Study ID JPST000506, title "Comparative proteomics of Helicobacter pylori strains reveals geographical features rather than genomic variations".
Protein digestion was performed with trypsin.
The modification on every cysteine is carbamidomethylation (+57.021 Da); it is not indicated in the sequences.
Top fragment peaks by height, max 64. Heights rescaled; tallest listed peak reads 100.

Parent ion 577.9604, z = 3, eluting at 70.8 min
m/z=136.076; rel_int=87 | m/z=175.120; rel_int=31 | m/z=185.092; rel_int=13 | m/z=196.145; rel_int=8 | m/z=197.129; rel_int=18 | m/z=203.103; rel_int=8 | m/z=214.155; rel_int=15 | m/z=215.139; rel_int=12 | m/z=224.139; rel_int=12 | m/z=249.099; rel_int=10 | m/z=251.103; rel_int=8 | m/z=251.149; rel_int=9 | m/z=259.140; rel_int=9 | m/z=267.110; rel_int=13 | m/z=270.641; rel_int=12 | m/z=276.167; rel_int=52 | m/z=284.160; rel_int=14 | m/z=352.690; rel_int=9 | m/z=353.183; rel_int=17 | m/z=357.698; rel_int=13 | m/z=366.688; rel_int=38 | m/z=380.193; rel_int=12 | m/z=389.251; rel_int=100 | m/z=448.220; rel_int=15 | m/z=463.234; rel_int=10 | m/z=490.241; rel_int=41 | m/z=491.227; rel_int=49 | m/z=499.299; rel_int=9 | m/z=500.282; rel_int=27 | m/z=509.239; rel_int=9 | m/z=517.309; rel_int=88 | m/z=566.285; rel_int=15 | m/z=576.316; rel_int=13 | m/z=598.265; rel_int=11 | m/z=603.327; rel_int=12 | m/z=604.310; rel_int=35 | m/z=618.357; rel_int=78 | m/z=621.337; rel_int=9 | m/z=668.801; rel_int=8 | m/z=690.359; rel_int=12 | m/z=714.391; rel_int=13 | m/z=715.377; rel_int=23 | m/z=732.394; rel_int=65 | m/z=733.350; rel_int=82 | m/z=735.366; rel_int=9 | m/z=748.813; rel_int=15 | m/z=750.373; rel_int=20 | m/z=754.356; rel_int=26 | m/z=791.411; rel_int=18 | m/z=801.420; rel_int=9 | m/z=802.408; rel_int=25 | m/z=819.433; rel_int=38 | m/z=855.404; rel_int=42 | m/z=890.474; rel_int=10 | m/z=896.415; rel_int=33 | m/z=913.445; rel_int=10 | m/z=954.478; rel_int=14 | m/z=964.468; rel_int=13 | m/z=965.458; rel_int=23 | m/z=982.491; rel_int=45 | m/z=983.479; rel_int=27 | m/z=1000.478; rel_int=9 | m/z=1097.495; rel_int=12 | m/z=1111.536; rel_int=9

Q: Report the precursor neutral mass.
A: 1730.859 Da; that is (m/z − 1.00728) times 3.

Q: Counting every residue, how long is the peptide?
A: Length: 14 residues.

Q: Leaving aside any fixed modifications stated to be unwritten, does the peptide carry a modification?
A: The answer is no.

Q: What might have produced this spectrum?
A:
* QLEHLEYSNTQITR, 0.99

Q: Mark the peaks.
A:
136.076: imm(Y)
175.120: y1
197.129: internal IT-H2O
214.155: a2
215.139: internal IT
224.139: b2-H2O
249.099: internal EH-H2O
251.103: internal YS
251.149: internal HL
259.140: y2-NH3
267.110: internal EH
276.167: y2
353.183: b3-H2O
357.698: y6-H2O++
366.688: b6-H2O++
380.193: internal LEH
389.251: y3
448.220: b7-H2O++
490.241: b4-H2O
491.227: b4-NH3
499.299: y4-H2O
500.282: y4-NH3
509.239: internal EHLE
517.309: y4
603.327: b5-H2O
604.310: b5-NH3
618.357: y5
621.337: b5
714.391: y6-H2O
715.377: y6-NH3
732.394: y6
733.350: b6-NH3
750.373: b6
801.420: y7-H2O
802.408: y13++
819.433: y7
896.415: b7-NH3
913.445: b7
965.458: y8-NH3
982.491: y8
1000.478: b8
1097.495: b9-NH3
1111.536: y9

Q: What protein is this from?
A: Heat-inducible transcription repressor HrcA (hrcA, A0A7K1NYY4, Helicobacter pylori), residues 188 to 201.